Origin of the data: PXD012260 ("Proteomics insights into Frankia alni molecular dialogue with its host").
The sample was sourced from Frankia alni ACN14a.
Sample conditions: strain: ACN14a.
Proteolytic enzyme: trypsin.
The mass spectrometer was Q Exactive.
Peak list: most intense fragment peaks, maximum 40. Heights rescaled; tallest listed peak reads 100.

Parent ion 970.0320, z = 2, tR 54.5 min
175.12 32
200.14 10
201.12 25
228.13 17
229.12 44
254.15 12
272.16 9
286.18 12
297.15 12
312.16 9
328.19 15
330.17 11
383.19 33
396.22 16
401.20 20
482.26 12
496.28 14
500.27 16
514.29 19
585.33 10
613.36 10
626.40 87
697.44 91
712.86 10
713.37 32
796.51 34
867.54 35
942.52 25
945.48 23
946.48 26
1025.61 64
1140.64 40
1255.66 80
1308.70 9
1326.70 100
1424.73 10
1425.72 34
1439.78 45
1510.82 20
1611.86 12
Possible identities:
1. VEVTALADDGTAVAPLQLR (confident)
Modified residues: none
Theoretical neutral mass: 1938.0422 Da
Matched intensity: 74%
Cleavages seen: 13 of 18
Protein's organism: Frankia alni
Precursor neutral mass: 1938.049 Da
Assignments: 175.12 [y_1], 626.40 [y_5], 697.44 [y_6], 796.51 [y_7], 867.54 [y_8], 1025.61 [y_10], 1140.64 [y_11], 1255.66 [y_12], 1326.70 [y_13], 1439.78 [y_14], 1510.82 [y_15], 1611.86 [y_16], 229.12 [b_2], 328.19 [b_3], 500.27 [b_5], 613.36 [b_6], 1308.70 [y_13-18], 482.26 [b_5-18], 201.12 [a_2], 254.15 [internal-VTA-18], 272.16 [internal-VTA], 286.18 [internal-TAL], 312.16 [internal-EVT-18], 330.17 [internal-EVT], 401.20 [internal-EVTA]